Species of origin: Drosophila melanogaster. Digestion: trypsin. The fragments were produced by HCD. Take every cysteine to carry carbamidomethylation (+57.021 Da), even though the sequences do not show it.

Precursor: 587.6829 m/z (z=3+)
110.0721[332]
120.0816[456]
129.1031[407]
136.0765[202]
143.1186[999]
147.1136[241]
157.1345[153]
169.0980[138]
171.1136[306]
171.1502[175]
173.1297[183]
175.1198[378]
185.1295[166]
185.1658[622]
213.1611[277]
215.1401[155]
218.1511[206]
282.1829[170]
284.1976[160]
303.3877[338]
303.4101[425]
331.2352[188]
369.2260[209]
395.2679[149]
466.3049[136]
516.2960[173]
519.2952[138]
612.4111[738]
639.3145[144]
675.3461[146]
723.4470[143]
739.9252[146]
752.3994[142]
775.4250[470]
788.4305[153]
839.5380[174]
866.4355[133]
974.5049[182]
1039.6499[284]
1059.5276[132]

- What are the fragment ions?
  147.11 = y1 +K, 218.15 = y2 +A, 331.24 = y3 +L, 612.41 = y6 +PAI, 839.54 = y8 +VQ, 1039.65 = y10 +SI, 171.11 = b2 +GL, 284.20 = b3 +I, 129.10 = y1-H2O, 723.45 = y7-NH3, 143.12 = a2, 282.18 = int PAI, 395.27 = int PAIL, 466.30 = int PAILA, 110.07 = immonium H

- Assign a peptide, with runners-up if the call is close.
  GLIAETHSIVQPAILAK, probability 0.99

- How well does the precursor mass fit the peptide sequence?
  The calculated m/z is 587.6805, so the error is +4.1 ppm.